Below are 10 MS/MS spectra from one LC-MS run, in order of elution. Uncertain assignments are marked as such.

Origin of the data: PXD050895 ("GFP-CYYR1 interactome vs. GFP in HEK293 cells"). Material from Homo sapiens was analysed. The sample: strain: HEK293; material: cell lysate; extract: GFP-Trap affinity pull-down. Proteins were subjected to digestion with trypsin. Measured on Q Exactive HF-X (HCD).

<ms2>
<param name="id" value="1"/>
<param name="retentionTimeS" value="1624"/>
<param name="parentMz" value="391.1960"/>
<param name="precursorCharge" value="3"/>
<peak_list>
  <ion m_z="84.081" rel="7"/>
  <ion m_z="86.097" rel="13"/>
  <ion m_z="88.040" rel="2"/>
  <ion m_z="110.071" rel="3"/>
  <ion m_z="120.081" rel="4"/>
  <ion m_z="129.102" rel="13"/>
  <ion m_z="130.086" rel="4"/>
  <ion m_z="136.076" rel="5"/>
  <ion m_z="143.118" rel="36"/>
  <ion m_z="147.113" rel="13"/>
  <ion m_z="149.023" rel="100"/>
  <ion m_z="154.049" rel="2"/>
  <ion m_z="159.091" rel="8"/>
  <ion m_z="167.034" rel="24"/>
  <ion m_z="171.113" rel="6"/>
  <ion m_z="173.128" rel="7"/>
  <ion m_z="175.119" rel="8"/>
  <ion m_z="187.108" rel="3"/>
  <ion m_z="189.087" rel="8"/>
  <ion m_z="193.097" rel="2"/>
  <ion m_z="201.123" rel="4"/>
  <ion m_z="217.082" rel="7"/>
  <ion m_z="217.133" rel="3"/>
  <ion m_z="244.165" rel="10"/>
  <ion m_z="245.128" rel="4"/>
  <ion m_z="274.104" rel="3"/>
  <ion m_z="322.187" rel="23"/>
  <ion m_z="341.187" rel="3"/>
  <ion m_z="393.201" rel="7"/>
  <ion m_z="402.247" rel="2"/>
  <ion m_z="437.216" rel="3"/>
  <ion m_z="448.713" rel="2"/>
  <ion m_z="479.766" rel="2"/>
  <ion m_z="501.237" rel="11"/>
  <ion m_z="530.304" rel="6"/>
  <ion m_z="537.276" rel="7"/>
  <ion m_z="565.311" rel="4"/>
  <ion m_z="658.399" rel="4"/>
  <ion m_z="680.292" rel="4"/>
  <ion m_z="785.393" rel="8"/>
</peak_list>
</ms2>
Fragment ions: y1 +R at 175.119, y2 +F at 322.187, y3 +D at 437.216, y4 +K at 565.311, y6 +GY at 785.393, y6 2+ at 393.201, y8 2+ +SE at 501.237, b2 +AV at 171.113, y7-H2O 2+ at 448.713, a2 at 143.118, internal-SEG at 274.104, imm K-NH3 at 84.081, imm D at 88.040, imm F at 120.081, imm Y at 136.076
Potential peptides:
1) AVSEGYKDFR (confidence 99%)
Mods: none; Formula: C52H78N14O17; Error: -0.7 ppm; Bond coverage: 6 of 9; Neutral mass: 1170.566 Da

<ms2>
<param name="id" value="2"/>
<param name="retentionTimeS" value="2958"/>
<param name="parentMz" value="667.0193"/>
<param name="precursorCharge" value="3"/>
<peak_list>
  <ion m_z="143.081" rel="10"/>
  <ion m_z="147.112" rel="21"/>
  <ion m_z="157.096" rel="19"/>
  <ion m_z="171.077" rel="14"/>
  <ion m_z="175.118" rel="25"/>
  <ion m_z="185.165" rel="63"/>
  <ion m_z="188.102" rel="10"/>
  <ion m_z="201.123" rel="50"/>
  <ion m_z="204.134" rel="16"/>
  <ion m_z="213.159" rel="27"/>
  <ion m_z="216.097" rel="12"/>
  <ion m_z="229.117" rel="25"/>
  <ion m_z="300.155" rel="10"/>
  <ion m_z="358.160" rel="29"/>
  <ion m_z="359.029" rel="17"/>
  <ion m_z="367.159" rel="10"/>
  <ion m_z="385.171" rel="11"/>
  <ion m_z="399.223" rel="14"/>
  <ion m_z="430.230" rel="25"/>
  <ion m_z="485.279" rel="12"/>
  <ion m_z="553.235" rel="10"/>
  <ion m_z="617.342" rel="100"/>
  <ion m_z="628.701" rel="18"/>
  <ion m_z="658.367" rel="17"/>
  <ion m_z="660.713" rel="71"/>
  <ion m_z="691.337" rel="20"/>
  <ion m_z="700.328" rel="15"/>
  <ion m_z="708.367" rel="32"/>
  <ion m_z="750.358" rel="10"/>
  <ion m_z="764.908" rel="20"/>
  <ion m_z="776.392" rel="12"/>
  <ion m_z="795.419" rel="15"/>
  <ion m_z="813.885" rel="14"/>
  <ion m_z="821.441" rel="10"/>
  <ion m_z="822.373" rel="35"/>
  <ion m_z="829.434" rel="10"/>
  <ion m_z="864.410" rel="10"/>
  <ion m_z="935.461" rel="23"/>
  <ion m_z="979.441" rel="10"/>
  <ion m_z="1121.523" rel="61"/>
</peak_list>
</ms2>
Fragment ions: y1 +R at 175.118, y5 at 658.367, y6 +H at 795.419, y11 2+ at 708.367, y12 2+ +L at 764.908, y13 2+ +I at 821.441, b2 +DL at 229.117, b3 +E at 358.160, a2 at 201.123
Potential peptides:
1) DLEILHQQNIHQLQNR (confidence 90%)
Mods: none; Formula: C85H139N29O27; Error: -1.7 ppm; Bond coverage: 7 of 15; Neutral mass: 1998.036 Da
Further peaks fit a co-eluting peptide: LVGEIMQETGTR, charge 2, m/z 667.34; its peaks: b2 at 213.159, b4 at 399.223, y6 at 691.337, y7 at 822.373, y8 at 935.461, y10 at 1121.523

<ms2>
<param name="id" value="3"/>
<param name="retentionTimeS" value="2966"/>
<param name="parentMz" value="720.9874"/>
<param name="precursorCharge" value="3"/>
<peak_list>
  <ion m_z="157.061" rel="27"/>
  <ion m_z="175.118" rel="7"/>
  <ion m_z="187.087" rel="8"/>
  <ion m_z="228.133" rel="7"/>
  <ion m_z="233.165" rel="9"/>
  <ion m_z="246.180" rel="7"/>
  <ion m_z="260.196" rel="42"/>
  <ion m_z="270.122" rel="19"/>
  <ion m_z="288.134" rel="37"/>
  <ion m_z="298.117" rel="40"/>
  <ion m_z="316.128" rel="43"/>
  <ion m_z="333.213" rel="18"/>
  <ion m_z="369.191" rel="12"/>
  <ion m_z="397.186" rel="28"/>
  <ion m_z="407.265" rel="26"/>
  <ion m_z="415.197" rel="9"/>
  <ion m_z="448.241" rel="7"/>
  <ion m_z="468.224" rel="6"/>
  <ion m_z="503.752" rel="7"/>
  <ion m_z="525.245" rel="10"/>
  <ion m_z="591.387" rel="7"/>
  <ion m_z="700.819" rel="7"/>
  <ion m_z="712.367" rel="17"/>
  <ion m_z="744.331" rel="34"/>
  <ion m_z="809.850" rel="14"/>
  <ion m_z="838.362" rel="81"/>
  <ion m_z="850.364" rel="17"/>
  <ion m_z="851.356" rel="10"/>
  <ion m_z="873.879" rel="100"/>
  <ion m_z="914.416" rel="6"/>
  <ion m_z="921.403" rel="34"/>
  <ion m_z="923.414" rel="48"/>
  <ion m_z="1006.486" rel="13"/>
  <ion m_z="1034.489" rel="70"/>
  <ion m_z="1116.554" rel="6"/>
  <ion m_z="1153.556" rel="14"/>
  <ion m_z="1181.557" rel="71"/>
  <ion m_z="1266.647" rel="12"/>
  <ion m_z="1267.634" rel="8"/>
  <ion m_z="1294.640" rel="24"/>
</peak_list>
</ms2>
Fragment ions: none
Potential peptides: unidentified
Neutral mass: 2159.940 Da

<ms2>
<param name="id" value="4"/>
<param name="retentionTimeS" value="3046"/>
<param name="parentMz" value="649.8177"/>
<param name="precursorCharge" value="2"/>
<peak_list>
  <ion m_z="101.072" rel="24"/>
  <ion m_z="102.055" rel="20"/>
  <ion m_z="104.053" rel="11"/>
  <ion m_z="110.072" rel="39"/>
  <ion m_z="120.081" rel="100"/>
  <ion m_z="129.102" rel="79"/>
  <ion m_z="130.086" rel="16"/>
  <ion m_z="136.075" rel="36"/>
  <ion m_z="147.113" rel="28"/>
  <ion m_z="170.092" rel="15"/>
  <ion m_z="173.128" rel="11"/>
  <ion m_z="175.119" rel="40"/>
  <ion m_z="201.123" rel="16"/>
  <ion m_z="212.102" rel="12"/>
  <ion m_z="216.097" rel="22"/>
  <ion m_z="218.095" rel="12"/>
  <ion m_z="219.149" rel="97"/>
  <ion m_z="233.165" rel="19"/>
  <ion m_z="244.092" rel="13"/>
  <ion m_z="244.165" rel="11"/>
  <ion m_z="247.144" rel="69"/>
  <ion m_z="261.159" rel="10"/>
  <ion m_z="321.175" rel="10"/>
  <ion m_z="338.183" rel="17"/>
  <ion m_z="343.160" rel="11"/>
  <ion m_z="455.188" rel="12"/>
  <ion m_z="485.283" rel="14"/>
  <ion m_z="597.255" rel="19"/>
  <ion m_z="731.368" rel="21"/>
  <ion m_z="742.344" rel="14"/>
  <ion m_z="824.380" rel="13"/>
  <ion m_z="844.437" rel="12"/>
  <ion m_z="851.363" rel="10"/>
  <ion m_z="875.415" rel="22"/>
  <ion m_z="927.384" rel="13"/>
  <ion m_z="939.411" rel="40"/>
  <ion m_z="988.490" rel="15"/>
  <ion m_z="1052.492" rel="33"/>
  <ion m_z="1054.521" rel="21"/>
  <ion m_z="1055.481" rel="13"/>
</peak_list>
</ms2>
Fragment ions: y1 +R at 175.119, y6 at 731.368, y7 +I at 844.437, b4 at 455.188, imm Q at 101.072, imm E at 102.055
Potential peptides:
1) [Gln->pyro-Glu]-QSQQIAQDELR (confidence 55%)
2) FIVDYQTQER (confidence 5%)
More than one sequence is compatible with the scan.
Neutral mass: 1297.621 Da

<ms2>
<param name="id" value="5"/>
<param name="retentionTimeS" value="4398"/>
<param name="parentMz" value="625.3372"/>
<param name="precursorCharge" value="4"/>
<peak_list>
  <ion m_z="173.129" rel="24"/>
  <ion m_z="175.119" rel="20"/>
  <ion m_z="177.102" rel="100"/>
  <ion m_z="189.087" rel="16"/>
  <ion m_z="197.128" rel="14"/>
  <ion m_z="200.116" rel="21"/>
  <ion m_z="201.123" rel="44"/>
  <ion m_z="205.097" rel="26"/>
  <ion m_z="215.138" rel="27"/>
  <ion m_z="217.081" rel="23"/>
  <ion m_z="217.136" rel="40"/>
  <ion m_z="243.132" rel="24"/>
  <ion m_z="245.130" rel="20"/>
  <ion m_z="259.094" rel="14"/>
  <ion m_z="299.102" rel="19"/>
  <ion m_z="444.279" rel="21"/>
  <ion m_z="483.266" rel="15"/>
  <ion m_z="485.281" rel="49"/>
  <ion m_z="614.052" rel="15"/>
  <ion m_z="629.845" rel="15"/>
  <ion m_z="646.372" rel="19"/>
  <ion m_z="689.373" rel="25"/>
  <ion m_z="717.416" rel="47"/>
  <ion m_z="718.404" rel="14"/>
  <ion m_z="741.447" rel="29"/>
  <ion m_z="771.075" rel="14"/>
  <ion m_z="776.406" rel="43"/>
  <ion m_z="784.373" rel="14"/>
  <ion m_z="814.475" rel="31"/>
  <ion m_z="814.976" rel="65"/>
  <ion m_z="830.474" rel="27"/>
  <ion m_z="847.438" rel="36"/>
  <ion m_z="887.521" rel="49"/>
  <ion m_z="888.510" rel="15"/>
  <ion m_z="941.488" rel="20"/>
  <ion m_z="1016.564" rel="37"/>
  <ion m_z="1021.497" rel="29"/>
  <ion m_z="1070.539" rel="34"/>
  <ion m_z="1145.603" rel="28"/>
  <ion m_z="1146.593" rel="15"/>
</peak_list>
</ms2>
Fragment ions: y5 at 646.372, y6 +A at 717.416, y8 +GL at 887.521, y9 +E at 1016.564, y10 +E at 1145.603, y11 2+ +L at 629.845
Potential peptides:
1) AVEDGIKVADLELEEGLAEEKLK (confidence 90%)
Mods: none; Formula: C109H184N26O40; Error: +1.4 ppm; Bond coverage: 6 of 22; Neutral mass: 2497.320 Da

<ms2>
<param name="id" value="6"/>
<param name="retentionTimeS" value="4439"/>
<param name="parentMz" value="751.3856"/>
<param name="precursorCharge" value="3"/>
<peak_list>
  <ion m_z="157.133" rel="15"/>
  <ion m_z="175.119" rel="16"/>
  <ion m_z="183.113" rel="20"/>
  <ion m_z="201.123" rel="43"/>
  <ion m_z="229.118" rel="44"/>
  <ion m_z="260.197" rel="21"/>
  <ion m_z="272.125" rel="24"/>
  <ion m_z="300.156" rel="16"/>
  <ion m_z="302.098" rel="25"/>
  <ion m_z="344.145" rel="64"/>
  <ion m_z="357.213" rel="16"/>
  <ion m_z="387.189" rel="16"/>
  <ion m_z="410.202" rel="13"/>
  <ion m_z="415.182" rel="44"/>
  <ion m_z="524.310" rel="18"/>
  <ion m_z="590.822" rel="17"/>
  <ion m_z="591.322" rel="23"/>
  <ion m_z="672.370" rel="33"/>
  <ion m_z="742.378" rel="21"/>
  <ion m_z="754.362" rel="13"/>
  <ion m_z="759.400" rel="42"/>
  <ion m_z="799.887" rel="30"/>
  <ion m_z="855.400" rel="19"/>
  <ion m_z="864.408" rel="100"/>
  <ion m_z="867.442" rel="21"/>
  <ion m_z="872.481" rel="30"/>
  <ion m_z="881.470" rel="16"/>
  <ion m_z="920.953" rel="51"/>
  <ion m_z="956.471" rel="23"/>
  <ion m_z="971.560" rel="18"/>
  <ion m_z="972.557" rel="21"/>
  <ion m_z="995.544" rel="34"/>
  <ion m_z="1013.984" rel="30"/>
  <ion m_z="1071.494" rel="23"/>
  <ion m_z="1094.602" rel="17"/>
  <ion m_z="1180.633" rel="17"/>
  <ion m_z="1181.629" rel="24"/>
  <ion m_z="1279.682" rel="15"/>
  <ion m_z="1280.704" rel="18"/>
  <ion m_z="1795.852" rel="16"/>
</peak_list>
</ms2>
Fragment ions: b3 +VGD at 272.125, b12-H2O at 1279.682
Potential peptides:
1) VGDIIQIISKDDHNWWQGK (confidence 60%)
Neutral mass: 2251.135 Da
Further peaks fit a co-eluting peptide: LDDAIEDCTNAVKLDDTYIK, charge 3, m/z 752.36; its peaks: b2 at 229.118, y2 at 260.197, b3 at 344.145, b4 at 415.182, y4 at 524.310, y6 at 754.362, y7 at 867.442, y8 at 995.544, y9 at 1094.602

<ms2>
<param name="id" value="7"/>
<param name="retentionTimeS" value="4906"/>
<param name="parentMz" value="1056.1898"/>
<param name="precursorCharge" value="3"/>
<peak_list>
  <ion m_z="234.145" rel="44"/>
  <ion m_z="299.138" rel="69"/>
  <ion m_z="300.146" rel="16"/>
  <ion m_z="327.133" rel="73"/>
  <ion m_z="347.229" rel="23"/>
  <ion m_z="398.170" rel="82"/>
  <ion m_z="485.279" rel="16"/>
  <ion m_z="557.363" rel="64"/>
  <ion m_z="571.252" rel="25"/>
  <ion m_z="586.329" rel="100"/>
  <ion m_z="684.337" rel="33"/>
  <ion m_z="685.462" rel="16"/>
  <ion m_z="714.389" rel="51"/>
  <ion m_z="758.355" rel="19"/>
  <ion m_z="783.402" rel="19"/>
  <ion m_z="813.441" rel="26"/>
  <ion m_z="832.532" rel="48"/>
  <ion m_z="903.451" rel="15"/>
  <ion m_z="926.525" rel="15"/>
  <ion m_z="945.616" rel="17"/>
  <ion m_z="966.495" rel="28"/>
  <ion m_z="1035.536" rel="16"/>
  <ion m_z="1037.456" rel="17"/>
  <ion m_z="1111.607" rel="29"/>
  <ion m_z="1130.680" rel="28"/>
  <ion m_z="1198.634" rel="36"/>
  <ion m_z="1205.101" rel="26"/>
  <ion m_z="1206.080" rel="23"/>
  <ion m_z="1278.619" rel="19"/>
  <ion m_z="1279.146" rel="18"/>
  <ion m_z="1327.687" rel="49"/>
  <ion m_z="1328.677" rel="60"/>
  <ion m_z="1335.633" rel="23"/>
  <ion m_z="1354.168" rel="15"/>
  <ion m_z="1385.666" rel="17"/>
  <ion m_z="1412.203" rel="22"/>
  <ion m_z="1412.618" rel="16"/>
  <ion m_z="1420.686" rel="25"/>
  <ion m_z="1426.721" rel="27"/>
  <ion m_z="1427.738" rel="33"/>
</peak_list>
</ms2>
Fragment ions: y2 +SK at 234.145, y3 +I at 347.229, y5 +PI at 557.363, y6 +K at 685.462, y7 +F at 832.532, y8 +I at 945.616, y10 +GQ at 1130.680, y21 2+ at 1205.101, y22 2+ +F at 1278.619, b2 +YY at 327.133, b3 +A at 398.170, b6 +VNF at 758.355, y25-NH3 2+ at 1412.203, a2 at 299.138
Potential peptides:
1) YYAVNFPMRDGIDDESYGQIFKPIISK (confidence 90%)
Mods: none; Formula: C146H216N34O43S; Error: -0.2 ppm; Bond coverage: 11 of 26; Neutral mass: 3165.548 Da

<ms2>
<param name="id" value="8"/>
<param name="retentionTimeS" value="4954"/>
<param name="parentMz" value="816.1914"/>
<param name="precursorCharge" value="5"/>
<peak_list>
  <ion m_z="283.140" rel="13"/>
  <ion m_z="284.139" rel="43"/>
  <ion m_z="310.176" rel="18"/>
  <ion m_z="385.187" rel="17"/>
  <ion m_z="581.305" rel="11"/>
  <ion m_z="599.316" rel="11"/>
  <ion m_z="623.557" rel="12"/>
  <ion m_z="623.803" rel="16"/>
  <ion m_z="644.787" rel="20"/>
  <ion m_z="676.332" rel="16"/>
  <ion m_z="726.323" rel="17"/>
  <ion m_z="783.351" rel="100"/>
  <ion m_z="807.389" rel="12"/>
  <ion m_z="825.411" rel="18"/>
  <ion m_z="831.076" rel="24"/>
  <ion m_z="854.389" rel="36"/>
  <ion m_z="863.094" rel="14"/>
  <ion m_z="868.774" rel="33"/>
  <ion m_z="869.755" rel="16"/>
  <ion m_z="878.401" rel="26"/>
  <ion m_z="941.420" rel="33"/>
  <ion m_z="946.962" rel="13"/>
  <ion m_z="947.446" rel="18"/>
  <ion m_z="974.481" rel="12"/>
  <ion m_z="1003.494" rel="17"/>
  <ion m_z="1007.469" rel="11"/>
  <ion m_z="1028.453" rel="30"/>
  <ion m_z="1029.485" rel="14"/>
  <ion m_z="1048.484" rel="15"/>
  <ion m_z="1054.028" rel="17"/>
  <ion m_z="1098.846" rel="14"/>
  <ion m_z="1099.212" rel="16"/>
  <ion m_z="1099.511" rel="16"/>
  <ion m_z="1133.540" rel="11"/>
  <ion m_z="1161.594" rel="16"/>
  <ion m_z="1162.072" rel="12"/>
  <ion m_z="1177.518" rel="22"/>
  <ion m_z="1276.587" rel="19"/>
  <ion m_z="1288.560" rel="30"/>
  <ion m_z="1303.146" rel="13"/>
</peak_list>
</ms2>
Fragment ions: y2 +YK at 310.176, y6 at 726.323, y7 +G at 783.351, y8 +A at 854.389, y9 +S at 941.420, y10 +S at 1028.453, y12 +PY at 1288.560, y12 2+ at 644.787, b3 +NAP at 283.140, internal-PWT at 385.187, internal-PWTLT at 599.316
Potential peptides:
1) NAPWTLTPEFLAEHRIDFVAHDDIPYSSAGSDDVYK (confidence 90%)
Mods: none; Formula: C185H266N46O59; Error: -0.5 ppm; Bond coverage: 8 of 35; Neutral mass: 4075.921 Da

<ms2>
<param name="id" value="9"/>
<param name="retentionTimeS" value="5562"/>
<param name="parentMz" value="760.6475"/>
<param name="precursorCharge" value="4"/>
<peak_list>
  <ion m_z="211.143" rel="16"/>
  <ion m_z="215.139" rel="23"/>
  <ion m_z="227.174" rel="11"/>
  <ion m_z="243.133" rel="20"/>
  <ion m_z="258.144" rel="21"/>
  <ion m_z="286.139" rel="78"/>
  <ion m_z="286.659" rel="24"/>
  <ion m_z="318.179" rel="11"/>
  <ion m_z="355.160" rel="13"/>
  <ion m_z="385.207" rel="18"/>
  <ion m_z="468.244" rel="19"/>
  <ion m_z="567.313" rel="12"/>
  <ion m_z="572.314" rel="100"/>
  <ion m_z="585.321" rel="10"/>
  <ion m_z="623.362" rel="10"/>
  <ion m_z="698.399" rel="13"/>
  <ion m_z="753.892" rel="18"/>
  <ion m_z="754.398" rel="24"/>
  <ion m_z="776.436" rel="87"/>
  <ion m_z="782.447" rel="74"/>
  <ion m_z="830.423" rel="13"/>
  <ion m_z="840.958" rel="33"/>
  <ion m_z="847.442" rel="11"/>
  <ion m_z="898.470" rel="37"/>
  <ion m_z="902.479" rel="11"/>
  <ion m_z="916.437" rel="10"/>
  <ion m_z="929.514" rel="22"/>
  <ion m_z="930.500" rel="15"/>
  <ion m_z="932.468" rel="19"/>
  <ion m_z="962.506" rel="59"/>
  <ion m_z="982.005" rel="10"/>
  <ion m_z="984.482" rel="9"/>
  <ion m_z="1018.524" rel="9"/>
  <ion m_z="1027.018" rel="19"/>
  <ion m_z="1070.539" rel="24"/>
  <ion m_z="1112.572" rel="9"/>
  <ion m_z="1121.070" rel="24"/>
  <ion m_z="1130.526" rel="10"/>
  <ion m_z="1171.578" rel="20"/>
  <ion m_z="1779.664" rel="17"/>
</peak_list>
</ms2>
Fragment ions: y5 at 572.314, y5 2+ at 286.659, y7 +PL at 782.447, y8 +F at 929.514, y13 2+ at 776.436, y14 2+ +E at 840.958, y15 2+ +D at 898.470, y17 2+ +GA at 962.506, y18 2+ +E at 1027.018, y19 2+ +S at 1070.539, y20 2+ +T at 1121.070, y21 2+ +T at 1171.578, b3 +DGL at 286.139, b4 +V at 385.207, b6 +SL at 585.321, b7 +L at 698.399, b6-H2O at 567.313, a3 at 258.144, internal-PL at 211.143, internal-LT at 215.139, internal-LL at 227.174, internal-EPQ at 355.160, internal-PQRLQ at 623.362
Potential peptides:
1) DGLVSLLTTSEGADEPQRLQFPLPTAQR (confidence 99%)
Mods: none; Formula: C132H215N37O45; Error: -2.1 ppm; Bond coverage: 14 of 27; Neutral mass: 3038.561 Da

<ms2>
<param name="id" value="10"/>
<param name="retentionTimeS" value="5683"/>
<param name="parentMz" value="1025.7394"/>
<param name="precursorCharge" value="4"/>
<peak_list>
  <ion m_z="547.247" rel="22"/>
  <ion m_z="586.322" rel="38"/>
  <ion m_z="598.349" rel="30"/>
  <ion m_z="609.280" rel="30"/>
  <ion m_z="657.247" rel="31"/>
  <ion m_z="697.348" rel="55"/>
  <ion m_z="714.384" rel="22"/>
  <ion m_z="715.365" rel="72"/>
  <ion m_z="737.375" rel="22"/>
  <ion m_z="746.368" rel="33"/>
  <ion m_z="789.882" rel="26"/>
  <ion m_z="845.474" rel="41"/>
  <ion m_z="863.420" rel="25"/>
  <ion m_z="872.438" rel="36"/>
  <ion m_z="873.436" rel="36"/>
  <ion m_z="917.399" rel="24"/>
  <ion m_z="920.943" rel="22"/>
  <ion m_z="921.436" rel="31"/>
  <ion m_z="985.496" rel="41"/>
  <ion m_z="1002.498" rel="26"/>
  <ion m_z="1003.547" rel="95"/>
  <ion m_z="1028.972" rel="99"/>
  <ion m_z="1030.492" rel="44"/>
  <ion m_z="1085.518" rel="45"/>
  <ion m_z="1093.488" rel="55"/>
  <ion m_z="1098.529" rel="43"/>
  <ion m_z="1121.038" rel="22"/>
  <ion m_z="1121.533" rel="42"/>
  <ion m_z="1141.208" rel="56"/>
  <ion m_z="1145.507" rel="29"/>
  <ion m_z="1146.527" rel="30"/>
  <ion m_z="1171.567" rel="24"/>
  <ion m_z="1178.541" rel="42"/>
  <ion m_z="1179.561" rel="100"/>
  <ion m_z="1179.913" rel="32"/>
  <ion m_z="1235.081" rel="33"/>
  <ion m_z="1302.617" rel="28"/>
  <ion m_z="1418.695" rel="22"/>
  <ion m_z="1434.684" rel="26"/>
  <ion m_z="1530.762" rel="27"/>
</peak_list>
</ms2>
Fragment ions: y5 at 609.280, y6 +K at 737.375, y13 at 1434.684, y14 2+ +G at 746.368, y15 2+ +S at 789.882, y16 2+ +F at 863.420, y17 2+ +D at 920.943, y19 2+ +SE at 1028.972, y20 2+ +L at 1085.518, y21 2+ +A at 1121.038, y22 2+ +D at 1178.541, y23 2+ +L at 1235.081, b6 at 715.365, b6-H2O at 697.348, b16-H2O 2+ at 921.436, b20-H2O 2+ at 1121.533, internal-PPMSED at 657.247
Potential peptides:
1) ESKEQLPPMSEDFLLDALSEDFSGPQNASSLKFEDAK (confidence 90%)
Mods: none; Formula: C179H275N43O65S; Error: +0.7 ppm; Bond coverage: 13 of 36; Neutral mass: 4098.928 Da